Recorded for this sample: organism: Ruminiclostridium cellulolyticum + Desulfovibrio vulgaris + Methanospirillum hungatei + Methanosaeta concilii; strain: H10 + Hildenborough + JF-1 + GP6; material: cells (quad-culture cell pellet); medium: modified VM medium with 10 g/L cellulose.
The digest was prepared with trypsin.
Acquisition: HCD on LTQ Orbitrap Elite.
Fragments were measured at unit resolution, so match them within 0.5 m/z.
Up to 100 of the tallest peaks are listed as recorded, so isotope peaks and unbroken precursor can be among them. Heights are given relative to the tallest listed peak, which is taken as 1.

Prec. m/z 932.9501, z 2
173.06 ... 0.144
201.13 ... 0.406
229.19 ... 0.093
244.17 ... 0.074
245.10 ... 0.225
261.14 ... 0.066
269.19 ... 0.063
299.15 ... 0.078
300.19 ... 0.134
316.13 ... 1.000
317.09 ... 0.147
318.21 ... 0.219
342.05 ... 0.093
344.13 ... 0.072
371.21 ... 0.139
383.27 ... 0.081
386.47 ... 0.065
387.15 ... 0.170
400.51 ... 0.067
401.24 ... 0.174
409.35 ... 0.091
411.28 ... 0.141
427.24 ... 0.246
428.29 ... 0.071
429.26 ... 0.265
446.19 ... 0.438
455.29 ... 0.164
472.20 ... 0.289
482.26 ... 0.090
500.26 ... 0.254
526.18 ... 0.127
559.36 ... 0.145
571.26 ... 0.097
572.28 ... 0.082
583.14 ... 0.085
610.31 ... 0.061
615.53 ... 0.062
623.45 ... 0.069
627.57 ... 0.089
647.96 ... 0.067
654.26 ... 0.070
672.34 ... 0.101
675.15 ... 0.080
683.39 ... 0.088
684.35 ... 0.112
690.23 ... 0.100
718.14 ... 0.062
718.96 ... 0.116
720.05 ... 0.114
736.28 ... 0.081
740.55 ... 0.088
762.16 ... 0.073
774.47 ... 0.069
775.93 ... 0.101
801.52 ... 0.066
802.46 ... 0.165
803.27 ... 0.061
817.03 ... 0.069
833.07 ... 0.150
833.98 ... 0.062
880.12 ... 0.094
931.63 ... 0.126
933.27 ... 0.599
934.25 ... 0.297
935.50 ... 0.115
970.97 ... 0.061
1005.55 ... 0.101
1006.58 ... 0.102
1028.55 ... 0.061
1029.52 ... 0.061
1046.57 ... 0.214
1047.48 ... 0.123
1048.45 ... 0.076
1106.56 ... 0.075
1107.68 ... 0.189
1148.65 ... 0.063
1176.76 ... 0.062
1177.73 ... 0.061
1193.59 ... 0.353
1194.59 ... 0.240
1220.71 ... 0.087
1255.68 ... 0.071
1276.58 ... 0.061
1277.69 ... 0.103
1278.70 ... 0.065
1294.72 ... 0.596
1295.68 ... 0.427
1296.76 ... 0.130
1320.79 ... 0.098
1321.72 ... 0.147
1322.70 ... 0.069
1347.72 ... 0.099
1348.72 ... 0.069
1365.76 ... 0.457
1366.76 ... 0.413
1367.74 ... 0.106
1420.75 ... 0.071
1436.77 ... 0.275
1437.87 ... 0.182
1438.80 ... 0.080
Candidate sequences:
- AEDLAATFDENEIKGNK | almost certain, 99%
Calculated monoisotopic mass: 1863.8850 Da; Backbone bonds with an ion: 12 of 16; From protein: Nucleic acid binding OB-fold tRNA/helicase-type (Ccel_3023, B8I8Y3); Residues: 66-82; Organism: Ruminiclostridium cellulolyticum
Matched peaks:
a2+ 173.06
b2+ 201.13
y2-NH3+ 244.17
y2+ 261.14
b3-NH3+ 299.15
y3-H2O+ 300.19
b3+ 316.13
y3+ 318.21
a4+ 401.24
b4-H2O+ 411.28
b4+ 429.26
y4+ 446.19
a5+ 472.20
b5-H2O+ 482.26
b5+ 500.26
y5+ 559.36
b6+ 571.26
y11++ 647.96
b7-H2O+ 654.26
b7+ 672.34
y12++ 683.39
y13++ 718.96
b8-H2O+ 801.52
y7+ 802.46
y7+ isotope 803.27
y15++ 833.07
y9-H2O+ 1028.55
y9+ 1046.57
y9+ isotope 1047.48
y10+ 1193.59
y10+ isotope 1194.59
y11-H2O+ 1276.58
y11+ 1294.72
y11+ isotope 1295.68
y12-H2O+ 1347.72
y12+ 1365.76
y12+ isotope 1366.76
y13+ 1436.77
y13+ isotope 1437.87